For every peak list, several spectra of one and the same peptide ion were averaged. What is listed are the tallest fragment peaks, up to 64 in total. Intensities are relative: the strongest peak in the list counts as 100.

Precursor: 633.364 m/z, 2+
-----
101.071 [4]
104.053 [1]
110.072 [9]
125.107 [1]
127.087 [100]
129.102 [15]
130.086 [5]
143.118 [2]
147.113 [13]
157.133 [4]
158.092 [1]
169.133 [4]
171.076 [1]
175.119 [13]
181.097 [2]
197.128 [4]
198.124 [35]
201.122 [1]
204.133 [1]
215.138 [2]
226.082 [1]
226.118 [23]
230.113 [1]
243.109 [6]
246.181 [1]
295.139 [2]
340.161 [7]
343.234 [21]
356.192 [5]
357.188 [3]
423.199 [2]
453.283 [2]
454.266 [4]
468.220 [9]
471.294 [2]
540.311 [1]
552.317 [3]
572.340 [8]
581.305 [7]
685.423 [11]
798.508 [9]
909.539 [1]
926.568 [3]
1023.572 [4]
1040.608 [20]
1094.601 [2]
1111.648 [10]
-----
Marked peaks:
ion	m/z
y1 +K	147.113
y2 +V	246.181
y3 +P	343.234
y4 +Q	471.294
y5 +T	572.340
y6 +L	685.423
y7 +L	798.508
y8 +Q	926.568
y9 +N	1040.608
y10 +A	1111.648
b2 +[Carbamidomethyl]-PA	226.118
b3 +N	340.161
b4 +Q	468.220
b5 +L	581.305
y1-H2O	129.102
y1-NH3	130.086
y4-H2O	453.283
y4-NH3	454.266
y8-NH3	909.539
a1	127.087
a2	198.124
int(PV-CO)	169.133
int(PV)	197.128
int(LT)	215.138
int(TQ)	230.113
int(NQ)	243.109
int(NQL)	356.192
immonium Q	101.071
Best hit: [Carbamidomethyl]-PANQLLTQPVK
Reliability: high
Modified residues: carbamidomethylation on the N-terminus; Formula: C56H96N16O17; Explained intensity: 85%; Source protein: Mannose-6-phosphate isomerase (manA, P00946); Location: 297-307; Organism: Escherichia coli; Residues whose order the peaks leave open: none

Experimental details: The sample originates from Escherichia coli. Fragmentation mode: HCD.